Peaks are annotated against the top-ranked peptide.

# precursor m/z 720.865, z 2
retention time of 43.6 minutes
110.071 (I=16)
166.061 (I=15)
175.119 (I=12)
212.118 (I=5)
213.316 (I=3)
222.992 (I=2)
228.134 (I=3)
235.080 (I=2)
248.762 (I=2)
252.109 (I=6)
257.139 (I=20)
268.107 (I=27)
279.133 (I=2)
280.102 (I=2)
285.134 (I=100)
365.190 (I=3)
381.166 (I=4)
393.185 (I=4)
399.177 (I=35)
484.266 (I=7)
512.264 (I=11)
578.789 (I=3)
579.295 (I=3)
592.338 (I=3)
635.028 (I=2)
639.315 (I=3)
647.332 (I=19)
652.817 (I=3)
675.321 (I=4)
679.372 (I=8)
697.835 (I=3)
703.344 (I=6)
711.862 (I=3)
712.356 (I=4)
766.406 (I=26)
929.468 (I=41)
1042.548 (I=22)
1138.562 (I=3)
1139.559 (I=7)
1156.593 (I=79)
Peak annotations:
175.119  y1 +R
592.338  y5
679.372  y6 +S
766.406  y7 +S
929.468  y8 +Y
1042.548  y9 +L
1156.593  y10 +N
647.332  y11++ +H
285.134  b2 +FH
399.177  b3 +N
512.264  b4 +L
675.321  b5 +Y
1139.559  y10-NH3
381.166  b3-H2O
257.139  a2
484.266  a4
711.862  precursor-H2O++
712.356  precursor-NH3++
228.134  NL internal
252.109  HN internal
365.190  HNL internal
110.071  H immonium
Possible sequences: {"FHNLYSSTSTKR": 0.99}
Modifications: none
Intensity explained: 83%
Measured neutral mass: 1439.715 Da
Order not shown by the fragments: T8-K11

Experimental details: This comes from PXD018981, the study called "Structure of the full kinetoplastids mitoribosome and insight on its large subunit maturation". The study covers Leishmania tarentolae and Trypanosoma cruzi cruzi. Protein digestion was performed with trypsin. Acquired on Q Exactive.